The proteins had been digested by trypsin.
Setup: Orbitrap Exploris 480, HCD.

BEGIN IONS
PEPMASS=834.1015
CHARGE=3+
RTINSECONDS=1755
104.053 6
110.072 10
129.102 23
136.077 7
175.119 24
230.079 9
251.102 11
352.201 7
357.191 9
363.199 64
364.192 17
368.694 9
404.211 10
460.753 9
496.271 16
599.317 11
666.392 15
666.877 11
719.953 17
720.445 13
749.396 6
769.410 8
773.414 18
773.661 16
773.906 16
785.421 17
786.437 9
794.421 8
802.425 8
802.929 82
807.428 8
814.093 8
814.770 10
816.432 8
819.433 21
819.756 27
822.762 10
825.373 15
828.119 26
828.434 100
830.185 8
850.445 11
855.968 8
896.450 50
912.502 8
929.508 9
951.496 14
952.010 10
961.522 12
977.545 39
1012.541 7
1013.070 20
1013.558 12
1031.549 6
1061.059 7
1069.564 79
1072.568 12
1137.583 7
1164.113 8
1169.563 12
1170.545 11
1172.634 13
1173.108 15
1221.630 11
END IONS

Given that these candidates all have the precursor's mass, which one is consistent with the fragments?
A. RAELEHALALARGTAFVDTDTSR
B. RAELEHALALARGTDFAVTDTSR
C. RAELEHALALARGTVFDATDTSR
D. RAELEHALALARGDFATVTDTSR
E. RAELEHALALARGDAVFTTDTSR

RAELEHALALARGTDFAVTDTSR, candidate B. Matching b and y ions: 14 for A, 16 for B, 14 for C, 14 for D and 14 for E.

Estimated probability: 0.99
Peaks accounted for: 110.072 = H immonium | 175.119 = y1 | 357.191 = b3 | 363.199 = y3 | 368.694 = b6++ | 404.211 = b7++ | 460.753 = b8++ | 496.271 = b9++ | 599.317 = b5 | 666.392 = b12++ | 794.421 = b15-NH3++ | 802.929 = b15++ | 828.434 = precursor-NH3+++ | 896.450 = y8 | 951.496 = y18++ | 961.522 = b18++ | 1061.059 = b20-NH3++ | 1069.564 = b20++ | 1072.568 = y20++ | 1169.563 = y11